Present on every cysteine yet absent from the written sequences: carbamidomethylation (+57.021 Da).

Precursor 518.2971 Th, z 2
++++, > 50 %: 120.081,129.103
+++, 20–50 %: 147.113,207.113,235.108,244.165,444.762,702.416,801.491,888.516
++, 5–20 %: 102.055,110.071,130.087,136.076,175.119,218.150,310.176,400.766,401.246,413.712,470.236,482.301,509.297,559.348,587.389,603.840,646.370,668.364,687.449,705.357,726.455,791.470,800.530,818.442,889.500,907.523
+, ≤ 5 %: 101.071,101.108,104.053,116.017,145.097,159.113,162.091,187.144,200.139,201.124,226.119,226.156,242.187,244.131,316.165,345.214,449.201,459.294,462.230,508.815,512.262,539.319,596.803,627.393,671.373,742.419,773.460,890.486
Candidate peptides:
  FSVDKQIAK - 0.99
Modified residues: none | Intensity explained: 62% | Backbone bonds with an ion: 8 of 8 | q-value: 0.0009 | Neutral mass: 1034.580 Da | Specificity: one end was not made by the enzyme | Order not shown by the fragments: none
Identified fragments: [(101.071, "immonium Q"), (101.108, "immonium K"), (120.081, "immonium F"), (129.103, "y1-H2O"), (130.087, "y1-NH3"), (147.113, "y1"), (200.139, "y2-H2O"), (201.124, "y2-NH3"), (207.113, "a2"), (218.150, "y2"), (235.108, "b2"), (244.131, "internal DK"), (316.165, "b3-H2O"), (401.246, "y7++"), (444.762, "y8++"), (449.201, "b4"), (459.294, "y4"), (587.389, "y5"), (702.416, "y6"), (705.357, "b6"), (801.491, "y7"), (818.442, "b7"), (888.516, "y8")]

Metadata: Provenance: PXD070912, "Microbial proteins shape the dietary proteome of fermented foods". Recorded for this sample: material: tempeh; extract: SDS lysate, S-Trap tryptic peptides. The peptides result from digestion with trypsin. The spectra come from Orbitrap Exploris 480, and fragmentation was by HCD.